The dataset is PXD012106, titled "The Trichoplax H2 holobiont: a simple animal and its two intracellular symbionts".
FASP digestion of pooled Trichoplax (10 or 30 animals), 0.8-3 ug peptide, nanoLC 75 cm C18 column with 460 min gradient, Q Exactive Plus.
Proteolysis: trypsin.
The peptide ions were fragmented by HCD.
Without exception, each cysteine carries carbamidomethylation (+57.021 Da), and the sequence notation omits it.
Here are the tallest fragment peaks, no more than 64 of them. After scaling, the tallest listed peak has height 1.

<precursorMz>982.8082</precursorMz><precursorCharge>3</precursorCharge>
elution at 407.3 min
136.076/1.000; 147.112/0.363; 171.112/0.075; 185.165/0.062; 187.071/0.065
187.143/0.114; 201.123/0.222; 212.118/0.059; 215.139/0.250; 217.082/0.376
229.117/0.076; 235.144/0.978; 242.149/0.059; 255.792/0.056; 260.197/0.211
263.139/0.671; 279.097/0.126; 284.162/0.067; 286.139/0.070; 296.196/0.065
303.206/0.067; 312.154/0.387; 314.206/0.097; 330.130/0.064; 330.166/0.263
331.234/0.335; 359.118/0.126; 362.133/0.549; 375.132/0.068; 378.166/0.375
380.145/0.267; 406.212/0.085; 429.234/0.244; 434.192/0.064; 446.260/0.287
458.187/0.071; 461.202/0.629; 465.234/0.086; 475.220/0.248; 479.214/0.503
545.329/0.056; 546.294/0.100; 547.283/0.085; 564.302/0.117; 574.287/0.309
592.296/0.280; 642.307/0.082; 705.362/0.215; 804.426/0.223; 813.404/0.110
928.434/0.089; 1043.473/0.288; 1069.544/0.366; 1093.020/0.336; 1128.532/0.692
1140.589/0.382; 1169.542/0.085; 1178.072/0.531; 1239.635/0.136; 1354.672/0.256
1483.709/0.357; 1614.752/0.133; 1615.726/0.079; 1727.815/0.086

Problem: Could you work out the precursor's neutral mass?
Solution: Mass (neutral) 2945.403 Da, computed as (m/z − 1.00728) × 3.

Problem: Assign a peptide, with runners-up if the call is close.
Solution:
1. VYDTIVAVDDQLMEDVAHQVCVDALK	0.99

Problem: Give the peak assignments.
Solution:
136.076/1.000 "imm. Y"; 147.112/0.363 "y1"; 171.112/0.075 "internal-VA"; 185.165/0.062 "n/a"; 187.071/0.065 "internal-DA"
187.143/0.114 "internal-TI-CO"; 201.123/0.222 "n/a"; 212.118/0.059 "n/a"; 215.139/0.250 "internal-TI"; 217.082/0.376 "internal-DT"
229.117/0.076 "n/a"; 235.144/0.978 "a2"; 242.149/0.059 "internal-QL"; 255.792/0.056 "n/a"; 260.197/0.211 "y2"
263.139/0.671 "b2"; 279.097/0.126 "internal-YD"; 284.162/0.067 "n/a"; 286.139/0.070 "internal-AVD"; 296.196/0.065 "n/a"
303.206/0.067 "n/a"; 312.154/0.387 "internal-DTI-H2O"; 314.206/0.097 "y3-NH3"; 330.130/0.064 "internal-VDD"; 330.166/0.263 "internal-DTI"
331.234/0.335 "y3"; 359.118/0.126 "internal-DDQ"; 362.133/0.549 "internal-YDT-H2O"; 375.132/0.068 "internal-CVD"; 378.166/0.375 "b3"
380.145/0.267 "internal-YDT"; 406.212/0.085 "n/a"; 429.234/0.244 "y4-NH3"; 434.192/0.064 "n/a"; 446.260/0.287 "y4"
458.187/0.071 "internal-VDDQ"; 461.202/0.629 "b4-H2O"; 465.234/0.086 "n/a"; 475.220/0.248 "n/a"; 479.214/0.503 "b4"
545.329/0.056 "y5"; 546.294/0.100 "n/a"; 547.283/0.085 "n/a"; 564.302/0.117 "a5"; 574.287/0.309 "b5-H2O"
592.296/0.280 "b5"; 642.307/0.082 "n/a"; 705.362/0.215 "y6"; 804.426/0.223 "y7"; 813.404/0.110 "n/a"
928.434/0.089 "n/a"; 1043.473/0.288 "y18++"; 1069.544/0.366 "y9"; 1093.020/0.336 "y19++"; 1128.532/0.692 "y20++"
1140.589/0.382 "y10"; 1169.542/0.085 "y21-NH3++"; 1178.072/0.531 "y21++"; 1239.635/0.136 "y11"; 1354.672/0.256 "y12"
1483.709/0.357 "y13"; 1614.752/0.133 "y14"; 1615.726/0.079 "n/a"; 1727.815/0.086 "y15"